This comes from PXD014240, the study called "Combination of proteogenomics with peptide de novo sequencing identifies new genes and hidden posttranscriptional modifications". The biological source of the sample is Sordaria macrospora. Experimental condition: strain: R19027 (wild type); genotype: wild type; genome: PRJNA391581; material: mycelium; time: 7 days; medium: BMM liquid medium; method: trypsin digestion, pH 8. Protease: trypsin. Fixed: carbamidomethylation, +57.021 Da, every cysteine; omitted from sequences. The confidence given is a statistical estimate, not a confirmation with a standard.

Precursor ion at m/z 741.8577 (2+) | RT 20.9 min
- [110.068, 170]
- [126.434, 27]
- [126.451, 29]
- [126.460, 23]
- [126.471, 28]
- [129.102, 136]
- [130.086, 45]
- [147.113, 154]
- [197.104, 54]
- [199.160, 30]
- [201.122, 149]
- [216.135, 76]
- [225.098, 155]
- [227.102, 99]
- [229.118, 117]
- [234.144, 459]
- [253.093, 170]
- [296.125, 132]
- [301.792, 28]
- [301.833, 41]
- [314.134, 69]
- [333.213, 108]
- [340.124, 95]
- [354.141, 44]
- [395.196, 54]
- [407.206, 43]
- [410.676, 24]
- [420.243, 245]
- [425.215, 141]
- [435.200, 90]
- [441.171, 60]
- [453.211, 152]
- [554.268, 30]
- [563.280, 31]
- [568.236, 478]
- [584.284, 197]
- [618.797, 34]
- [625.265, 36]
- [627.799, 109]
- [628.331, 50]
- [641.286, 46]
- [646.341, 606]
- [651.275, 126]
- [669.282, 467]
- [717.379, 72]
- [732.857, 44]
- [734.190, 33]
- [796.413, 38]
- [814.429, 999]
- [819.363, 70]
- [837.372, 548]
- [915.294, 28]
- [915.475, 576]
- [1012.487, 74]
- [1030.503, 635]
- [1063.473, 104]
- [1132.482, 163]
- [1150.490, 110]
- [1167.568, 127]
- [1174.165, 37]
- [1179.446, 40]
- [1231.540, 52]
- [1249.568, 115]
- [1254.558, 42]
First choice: DLSHDTPAPESVSK
Match probability: 99%
Molecular formula: C62H99N17O25 | Precursor error: +0.7 ppm | Explained intensity: 91% | Cleavages seen: 11 of 13 | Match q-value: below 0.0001 | Protein match: AMP-activated protein kinase glycogen-binding domain-containing protein (SMACR_07073, A0A8S8ZLW7) | Observed mass: 1481.701 Da | Residues the ladder does not order: D1-L2, P9-E10
Labelled peaks:
y1-18	129.102
y1-17	130.086
y1	147.113
int. SH-28	197.104
a2	201.122
y2-18	216.135
int. SH	225.098
int. PE	227.102
b2	229.118
y2	234.144
int. HD	253.093
int. DTP-18	296.125
int. DTP	314.134
y3	333.213
int. SHD	340.124
int. HDT	354.141
y4	420.243
a4	425.215
b4-18	435.200
int. SHDT	441.171
b4	453.211
b5	568.236
y11^2+	584.284
y12-18^2+	618.797
y12^2+	627.799
y6-18	628.331
a6	641.286
y6	646.341
b6-18	651.275
b6	669.282
y7	717.379
prec-18^2+	732.857
y8-18	796.413
y8	814.429
b8-18	819.363
b8	837.372
y9	915.475
y10-18	1012.487
y10	1030.503
b10	1063.473
b11-18	1132.482
b11	1150.490
y11	1167.568
b12	1249.568